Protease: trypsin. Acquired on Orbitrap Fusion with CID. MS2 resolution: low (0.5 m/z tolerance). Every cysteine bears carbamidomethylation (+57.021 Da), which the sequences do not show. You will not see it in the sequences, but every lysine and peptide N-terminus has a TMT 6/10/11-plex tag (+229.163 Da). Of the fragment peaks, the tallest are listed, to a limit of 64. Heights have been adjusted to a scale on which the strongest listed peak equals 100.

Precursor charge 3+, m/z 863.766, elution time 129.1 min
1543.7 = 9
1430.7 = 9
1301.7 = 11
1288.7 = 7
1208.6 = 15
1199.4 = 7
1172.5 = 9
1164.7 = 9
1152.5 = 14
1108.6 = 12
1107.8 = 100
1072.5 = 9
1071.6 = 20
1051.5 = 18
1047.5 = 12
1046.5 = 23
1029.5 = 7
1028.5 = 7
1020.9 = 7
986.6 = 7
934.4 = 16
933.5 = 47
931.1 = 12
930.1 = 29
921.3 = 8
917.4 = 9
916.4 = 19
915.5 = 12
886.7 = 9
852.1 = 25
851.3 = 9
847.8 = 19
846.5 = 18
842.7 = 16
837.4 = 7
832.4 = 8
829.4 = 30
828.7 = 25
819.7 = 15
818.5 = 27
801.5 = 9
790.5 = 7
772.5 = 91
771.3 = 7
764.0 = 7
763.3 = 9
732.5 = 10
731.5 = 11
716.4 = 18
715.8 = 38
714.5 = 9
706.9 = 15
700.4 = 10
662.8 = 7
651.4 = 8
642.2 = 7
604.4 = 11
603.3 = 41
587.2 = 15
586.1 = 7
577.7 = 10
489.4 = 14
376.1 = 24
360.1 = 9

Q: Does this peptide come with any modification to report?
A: Modifications to report: none.

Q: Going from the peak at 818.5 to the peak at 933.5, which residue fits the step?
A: The match is aspartate (D): gap 115.0, residue mass 115.0.

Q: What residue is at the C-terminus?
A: Arginine, R.

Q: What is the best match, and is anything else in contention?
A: IEVEADGQTEEILDSQNLNSR, high, 99%

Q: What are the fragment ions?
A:
ion	m/z
y3	376.1
y4	489.4
y5	603.3
y5 isotope	604.4
b10-H2O++	642.2
b10++	651.4
b4 or y12-H2O++	700.4
b11-H2O++	706.9
b11++	715.8
y6	731.5
b5	771.3
b12++	772.5
y7-NH3	801.5
y7	818.5
b14++	886.7
y8-H2O or a7	915.5
y8-NH3	916.4
y8-NH3 isotope	917.4
b15++	930.1
y8	933.5
y8 isotope	934.4
y9-H2O	1028.5
y9	1046.5
y9 isotope	1047.5
b8	1071.6
b8 isotope	1072.5
b18++	1107.8
b19++	1164.7
b9	1172.5
b20-H2O++	1199.4
y11	1288.7
b10	1301.7
b11	1430.7
b12	1543.7

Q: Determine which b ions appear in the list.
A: b5, b8, b9, b10, b11, b12, b14, b15, b18 and b19.

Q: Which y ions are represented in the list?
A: y3, y4, y5, y6, y7, y8, y9 and y11.